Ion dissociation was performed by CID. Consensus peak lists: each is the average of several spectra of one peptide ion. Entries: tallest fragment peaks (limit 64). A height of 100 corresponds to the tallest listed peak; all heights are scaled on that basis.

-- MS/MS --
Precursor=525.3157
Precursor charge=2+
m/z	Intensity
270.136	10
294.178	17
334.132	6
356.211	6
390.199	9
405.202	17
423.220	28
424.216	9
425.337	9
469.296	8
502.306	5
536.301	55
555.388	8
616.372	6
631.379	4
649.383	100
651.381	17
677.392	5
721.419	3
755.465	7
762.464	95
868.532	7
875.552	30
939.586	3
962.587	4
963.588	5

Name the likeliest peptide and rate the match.
SSLLLIEFK (near certain, 99%)

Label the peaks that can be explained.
[(294.178, "y2"), (356.211, "int. LIE"), (390.199, "int. IEF"), (405.202, "y3-H2O"), (423.220, "y3"), (469.296, "int. LLIE"), (536.301, "y4"), (631.379, "y5-H2O"), (649.383, "y5"), (762.464, "y6"), (875.552, "y7"), (962.587, "y8"), (963.588, "y8 iso1")]

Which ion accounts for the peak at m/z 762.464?
That peak, m/z 762.464, is y6: the last 6 residues (LLIEFK), charge 1+.

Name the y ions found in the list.
y2, y3, y4, y5, y6, y7 and y8.